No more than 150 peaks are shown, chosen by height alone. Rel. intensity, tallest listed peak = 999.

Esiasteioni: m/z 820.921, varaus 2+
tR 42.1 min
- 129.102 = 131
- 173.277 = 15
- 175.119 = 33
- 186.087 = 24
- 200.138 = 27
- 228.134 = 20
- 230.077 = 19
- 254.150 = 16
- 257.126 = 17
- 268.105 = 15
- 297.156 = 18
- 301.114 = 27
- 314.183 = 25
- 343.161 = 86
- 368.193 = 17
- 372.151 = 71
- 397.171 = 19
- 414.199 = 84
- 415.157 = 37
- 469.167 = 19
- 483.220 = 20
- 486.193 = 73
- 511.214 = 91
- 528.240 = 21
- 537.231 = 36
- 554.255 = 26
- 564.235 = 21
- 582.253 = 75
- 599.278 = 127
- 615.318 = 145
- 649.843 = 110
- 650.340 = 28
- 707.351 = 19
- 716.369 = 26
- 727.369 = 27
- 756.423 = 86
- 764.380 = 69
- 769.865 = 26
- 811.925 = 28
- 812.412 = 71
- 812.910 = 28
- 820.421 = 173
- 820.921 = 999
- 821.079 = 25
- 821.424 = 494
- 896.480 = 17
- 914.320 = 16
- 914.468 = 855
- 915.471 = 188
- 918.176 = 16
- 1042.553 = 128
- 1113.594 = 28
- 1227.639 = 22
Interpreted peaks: [(175.119, "y1"), (615.318, "y5"), (716.369, "y6"), (914.468, "y8"), (1042.553, "y9"), (1113.594, "y10"), (1227.639, "y11"), (649.843, "y12(2+)"), (707.351, "y13(2+)"), (764.380, "y14(2+)"), (228.134, "b2"), (343.161, "b3"), (414.199, "b4"), (528.240, "b5"), (599.278, "b6"), (727.369, "b7"), (397.171, "b4-NH3"), (511.214, "b5-NH3"), (582.253, "b6-NH3"), (200.138, "a2"), (811.925, "parent-H2O(2+)"), (812.412, "parent-NH3(2+)"), (820.921, "parent(2+)"), (186.087, "int AN"), (230.077, "int ND"), (257.126, "int QQ"), (301.114, "int NDA"), (314.183, "int NAK"), (372.151, "int DANA"), (415.157, "int NDAN"), (650.340, "y12(2+) M+1"), (812.910, "parent-NH3(2+) M+1"), (821.424, "parent(2+) M+1"), (915.471, "y8 M+1")]
Putative IDs:
#1 INDANAKPTTPSQQR (confident)
Chemical formula: C67H113N23O25; Matched intensity: 84%; Bonds covered: 10 of 14; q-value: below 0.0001; From protein: RRM domain-containing protein (TRIADDRAFT_57615, B3RZY1); Position in protein: 404-418; Observed mass: 1639.827 Da; Residues whose order the peaks leave open: P8-T9, P11-Q14

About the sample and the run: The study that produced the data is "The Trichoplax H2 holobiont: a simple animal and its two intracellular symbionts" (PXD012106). The sample was sourced from Trichoplax sp. H2. The sample: material: whole animals. Proteins were digested with trypsin. Instrument: Q Exactive; fragmentation: HCD.